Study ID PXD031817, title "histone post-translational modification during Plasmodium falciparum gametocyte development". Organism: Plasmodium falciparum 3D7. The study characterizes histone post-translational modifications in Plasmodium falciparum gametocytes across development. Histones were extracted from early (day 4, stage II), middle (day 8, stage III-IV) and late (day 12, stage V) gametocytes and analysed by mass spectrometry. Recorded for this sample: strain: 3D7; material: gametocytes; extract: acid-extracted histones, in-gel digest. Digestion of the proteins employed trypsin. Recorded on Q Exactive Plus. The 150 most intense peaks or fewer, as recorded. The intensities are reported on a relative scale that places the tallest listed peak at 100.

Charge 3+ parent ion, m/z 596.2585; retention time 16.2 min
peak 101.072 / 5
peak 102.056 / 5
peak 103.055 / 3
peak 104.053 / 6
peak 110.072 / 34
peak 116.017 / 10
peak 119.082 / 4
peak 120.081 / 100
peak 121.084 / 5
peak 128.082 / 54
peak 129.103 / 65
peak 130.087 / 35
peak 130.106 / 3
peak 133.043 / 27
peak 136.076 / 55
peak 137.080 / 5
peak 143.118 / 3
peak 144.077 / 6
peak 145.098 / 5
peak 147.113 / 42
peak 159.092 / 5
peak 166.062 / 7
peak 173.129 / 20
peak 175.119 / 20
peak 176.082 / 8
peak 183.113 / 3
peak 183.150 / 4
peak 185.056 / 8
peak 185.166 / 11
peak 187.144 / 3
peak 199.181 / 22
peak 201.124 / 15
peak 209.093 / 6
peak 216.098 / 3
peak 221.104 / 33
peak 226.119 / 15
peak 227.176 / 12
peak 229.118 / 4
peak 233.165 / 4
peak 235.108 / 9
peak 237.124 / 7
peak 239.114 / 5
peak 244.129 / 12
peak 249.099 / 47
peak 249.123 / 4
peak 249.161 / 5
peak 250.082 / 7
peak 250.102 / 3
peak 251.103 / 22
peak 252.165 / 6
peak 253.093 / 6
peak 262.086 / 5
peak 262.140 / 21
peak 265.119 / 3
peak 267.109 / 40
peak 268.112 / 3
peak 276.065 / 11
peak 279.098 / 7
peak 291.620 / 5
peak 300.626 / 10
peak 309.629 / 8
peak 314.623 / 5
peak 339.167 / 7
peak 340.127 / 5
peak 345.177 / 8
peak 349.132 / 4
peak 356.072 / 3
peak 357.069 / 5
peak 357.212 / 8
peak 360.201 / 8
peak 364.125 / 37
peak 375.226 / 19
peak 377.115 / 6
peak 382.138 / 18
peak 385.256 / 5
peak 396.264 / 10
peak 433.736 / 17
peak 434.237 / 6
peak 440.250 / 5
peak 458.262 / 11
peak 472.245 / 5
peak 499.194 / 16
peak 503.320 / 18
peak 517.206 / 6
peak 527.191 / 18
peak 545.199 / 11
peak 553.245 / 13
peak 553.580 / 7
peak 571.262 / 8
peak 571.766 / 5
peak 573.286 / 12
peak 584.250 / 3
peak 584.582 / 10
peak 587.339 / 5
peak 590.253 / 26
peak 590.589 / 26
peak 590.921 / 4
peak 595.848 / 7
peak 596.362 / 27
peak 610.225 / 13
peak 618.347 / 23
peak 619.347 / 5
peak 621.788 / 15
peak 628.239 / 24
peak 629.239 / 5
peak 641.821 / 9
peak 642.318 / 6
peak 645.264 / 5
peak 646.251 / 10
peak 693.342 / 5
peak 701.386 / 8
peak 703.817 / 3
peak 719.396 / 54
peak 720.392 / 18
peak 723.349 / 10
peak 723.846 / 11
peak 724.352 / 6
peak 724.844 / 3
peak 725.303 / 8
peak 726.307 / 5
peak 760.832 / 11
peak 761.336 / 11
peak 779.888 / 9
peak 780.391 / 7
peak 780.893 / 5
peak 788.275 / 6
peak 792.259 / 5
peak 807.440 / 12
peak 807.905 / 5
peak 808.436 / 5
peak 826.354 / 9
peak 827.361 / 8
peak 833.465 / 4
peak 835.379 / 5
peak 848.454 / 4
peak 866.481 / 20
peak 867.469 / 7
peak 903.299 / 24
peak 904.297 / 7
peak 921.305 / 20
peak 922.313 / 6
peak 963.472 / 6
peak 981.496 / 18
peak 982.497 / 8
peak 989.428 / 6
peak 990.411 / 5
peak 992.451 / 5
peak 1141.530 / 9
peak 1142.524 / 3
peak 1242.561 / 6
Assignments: 147.11 = y1, 262.14 = y2, 375.23 = y3, 503.32 = y4, 252.17 = y4++, 618.35 = y5, 719.40 = y6, 360.20 = y6++, 433.74 = y7++, 981.50 = y8, 1141.53 = y9, 571.26 = y9++, 1242.56 = y10, 621.79 = y10++, 760.83 = y12++, 553.25 = y13+++, 267.11 = b2, 382.14 = b3, 545.20 = b4, 646.25 = b5, 921.31 = b7, 129.10 = y1-H2O, 130.09 = y1-NH3, 244.13 = y2-H2O, 357.21 = y3-H2O, 701.39 = y6-H2O, 848.45 = y7-H2O, 963.47 = y8-H2O, 249.10 = b2-H2O, 364.13 = b3-H2O, 527.19 = b4-H2O, 628.24 = b5-H2O, 314.62 = b5-H2O++, 788.28 = b6-H2O, 903.30 = b7-H2O, 102.06 = a1, 239.11 = a2, 517.21 = a4, 590.25 = p-H2O+++, 201.12 = internal-LD-CO, 229.12 = internal-LD, 237.12 = internal-YT-CO, 249.12 = internal-FT, 251.10 = internal-DY-CO, 253.09 = internal-HD, 262.09 = internal-TC[Carbamidomethyl], 265.12 = internal-YT, 276.07 = internal-C[Carbamidomethyl]D, 279.10 = internal-DY, 345.18 = internal-TDK, 377.12 = internal-TC[Carbamidomethyl]D, 458.26 = internal-TDKL, 472.25 = internal-DKLD, 110.07 = imm H, 120.08 = imm F, 133.04 = imm C(cam), 136.08 = imm Y, 121.08 = imm F M+1, 130.11 = y1-H2O M+1, 137.08 = imm Y M+1, 268.11 = b2 M+1, 434.24 = y7++ M+1, 553.58 = y13+++ M+1, 571.77 = y9++ M+1, 590.59 = p-H2O+++ M+1, 590.92 = p-H2O+++ M+2, 619.35 = y5 M+1, 629.24 = b5-H2O M+1, 761.34 = y12++ M+1, 904.30 = b7-H2O M+1, 922.31 = b7 M+1, 982.50 = y8 M+1, 1142.52 = y9 M+1
Best match: EHDYTC[Carbamidomethyl]DFTDKLDK (very strong, 99%)
Chemical formula: C76H111N19O29S
Monoisotopic mass: 1785.7516 Da
Mass error: +1.2 ppm
Matched intensity: 64%
Backbone bonds with an ion: 13 of 13
Organism: Plasmodium falciparum